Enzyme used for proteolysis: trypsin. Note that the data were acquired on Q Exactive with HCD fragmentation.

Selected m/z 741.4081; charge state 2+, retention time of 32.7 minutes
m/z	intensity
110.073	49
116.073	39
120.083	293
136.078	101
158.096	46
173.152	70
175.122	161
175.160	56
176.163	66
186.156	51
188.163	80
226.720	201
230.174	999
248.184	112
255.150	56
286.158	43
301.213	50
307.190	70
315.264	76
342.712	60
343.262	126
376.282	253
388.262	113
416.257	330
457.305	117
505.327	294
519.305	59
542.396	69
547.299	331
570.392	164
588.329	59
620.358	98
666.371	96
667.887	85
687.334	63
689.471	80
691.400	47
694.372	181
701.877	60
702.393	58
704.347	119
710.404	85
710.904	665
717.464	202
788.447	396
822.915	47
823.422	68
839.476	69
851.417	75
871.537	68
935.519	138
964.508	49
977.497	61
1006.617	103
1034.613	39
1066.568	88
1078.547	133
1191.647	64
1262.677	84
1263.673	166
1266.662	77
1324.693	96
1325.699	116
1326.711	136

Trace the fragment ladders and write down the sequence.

The uncharged mass of the precursor at m/z 741.4081 (2+) is 1480.802 Da.

y series, read from the C-terminus, starting from water plus a proton (19.018):
y1 376.282: +357.264 = K(+229.16)
y2 505.327: +129.045 = E
y3 620.358: +115.031 = D
y4 691.400: +71.042 = A
y5 788.447: +97.047 = P
y6 935.519: +147.072 = F
y7 1066.568: +131.049 = M
The gap from the last y ion to the whole peptide (MH+) is 415.24, which corresponds to W with the terminal +229.16

b series (read from the N-terminus; start 1.007, a proton):
b1 416.257: +415.250 = W with the terminal +229.16
b2 547.299: +131.042 = M
b3 694.372: +147.073 = F
b? 977.497: +283.125 = a gap, perhaps P + W
Step from the final b ion to the whole peptide (MH+ - H2O): 486.30 = a gap, perhaps E + K(+229.16)

The peptide [+229.1629]-WMFPADEK[+229.1629] is the match, with a theoretical mass of 1480.779 Da.

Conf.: 0.99
Peaks accounted for:
230.174 → intact tag
788.447 → y5
547.299 → b2
416.257 → b1
505.327 → y2
120.083 → immonium F
376.282 → y1
694.372 → b3
935.519 → y6
388.262 → a1
620.358 → y3
666.371 → a3
1066.568 → y7
977.497 → b6
519.305 → a2
691.400 → y4